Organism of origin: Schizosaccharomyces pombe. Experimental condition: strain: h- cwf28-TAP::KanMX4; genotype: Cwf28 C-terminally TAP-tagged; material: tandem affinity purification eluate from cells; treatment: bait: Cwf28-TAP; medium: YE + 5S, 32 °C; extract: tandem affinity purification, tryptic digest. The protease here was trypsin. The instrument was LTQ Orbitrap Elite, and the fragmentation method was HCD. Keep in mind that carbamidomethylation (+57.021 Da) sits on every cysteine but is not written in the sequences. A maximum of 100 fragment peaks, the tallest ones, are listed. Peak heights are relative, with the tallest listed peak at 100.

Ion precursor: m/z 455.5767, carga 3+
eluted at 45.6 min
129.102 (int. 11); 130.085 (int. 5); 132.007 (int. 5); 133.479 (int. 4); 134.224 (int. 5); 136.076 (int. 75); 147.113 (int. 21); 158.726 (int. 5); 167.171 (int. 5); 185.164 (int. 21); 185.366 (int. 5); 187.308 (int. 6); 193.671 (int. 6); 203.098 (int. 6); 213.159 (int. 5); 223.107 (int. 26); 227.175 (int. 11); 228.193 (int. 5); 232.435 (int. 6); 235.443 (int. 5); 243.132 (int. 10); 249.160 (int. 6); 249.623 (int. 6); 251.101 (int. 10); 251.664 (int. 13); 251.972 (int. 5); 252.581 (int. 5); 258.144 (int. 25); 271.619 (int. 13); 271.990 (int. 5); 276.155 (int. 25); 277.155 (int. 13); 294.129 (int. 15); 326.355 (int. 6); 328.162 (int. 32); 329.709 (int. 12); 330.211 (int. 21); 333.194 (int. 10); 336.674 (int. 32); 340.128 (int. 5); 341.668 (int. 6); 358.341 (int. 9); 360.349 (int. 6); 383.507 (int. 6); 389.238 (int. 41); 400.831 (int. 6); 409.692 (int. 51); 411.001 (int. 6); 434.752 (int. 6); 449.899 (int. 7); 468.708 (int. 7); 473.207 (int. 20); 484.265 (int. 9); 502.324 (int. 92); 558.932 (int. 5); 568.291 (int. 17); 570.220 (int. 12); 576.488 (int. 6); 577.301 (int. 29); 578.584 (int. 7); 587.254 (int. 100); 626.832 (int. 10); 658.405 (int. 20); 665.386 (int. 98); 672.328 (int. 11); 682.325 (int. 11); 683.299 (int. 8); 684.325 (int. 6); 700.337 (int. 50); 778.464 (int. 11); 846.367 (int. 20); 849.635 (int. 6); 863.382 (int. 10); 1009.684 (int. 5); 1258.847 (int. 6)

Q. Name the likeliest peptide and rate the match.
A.
* SRNDNLYLLEK (confidence 99%)

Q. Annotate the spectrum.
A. 587.25 = b5, 665.39 = y5, 502.32 = y4, 136.08 = imm(Y), 700.34 = b6, 389.24 = y3, 258.14 = y2-H2O, 276.16 = y2, 147.11 = y1, 846.37 = b7-NH3, 473.21 = b4, 294.13 = b5 2+, 277.16 = internal-LY, 251.66 = y4 2+, 570.22 = b5-NH3, 129.10 = y1-H2O, 227.18 = internal-LL, 778.46 = y6, 682.33 = b6-H2O, 243.13 = internal-LE, 333.19 = y5 2+, 683.30 = b6-NH3, 449.90 = precursor-NH3 3+, 341.67 = b6-H2O 2+, 249.16 = internal-LY-CO, 130.09 = y1-NH3

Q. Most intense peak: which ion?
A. The m/z 587.254 peak is b5, meaning the first 5 residues (SRNDN), charge 1+.

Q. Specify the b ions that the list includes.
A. b4, b5 and b6.